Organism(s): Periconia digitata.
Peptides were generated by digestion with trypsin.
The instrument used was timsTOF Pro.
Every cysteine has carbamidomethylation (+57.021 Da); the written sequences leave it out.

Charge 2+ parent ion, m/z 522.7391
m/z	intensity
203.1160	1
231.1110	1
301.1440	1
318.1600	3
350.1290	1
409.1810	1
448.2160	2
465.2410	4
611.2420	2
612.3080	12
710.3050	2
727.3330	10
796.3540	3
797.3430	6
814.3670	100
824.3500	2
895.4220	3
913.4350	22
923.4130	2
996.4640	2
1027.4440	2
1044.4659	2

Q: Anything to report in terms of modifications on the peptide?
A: No, nothing to report.

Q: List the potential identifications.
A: MVSDFFNGK - very high

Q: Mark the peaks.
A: 231.1110 b2, 301.1440 y3-NH3, 350.1290 SDF internal, 409.1810 FFN internal, 448.2160 y4-NH3, 465.2410 y4, 612.3080 y5, 710.3050 y6-NH3, 727.3330 y6, 796.3540 y7-H2O, 797.3430 y7-NH3, 814.3670 y7, 895.4220 y8-H2O, 913.4350 y8, 1044.4659 p

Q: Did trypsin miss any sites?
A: Missed cleavages: none.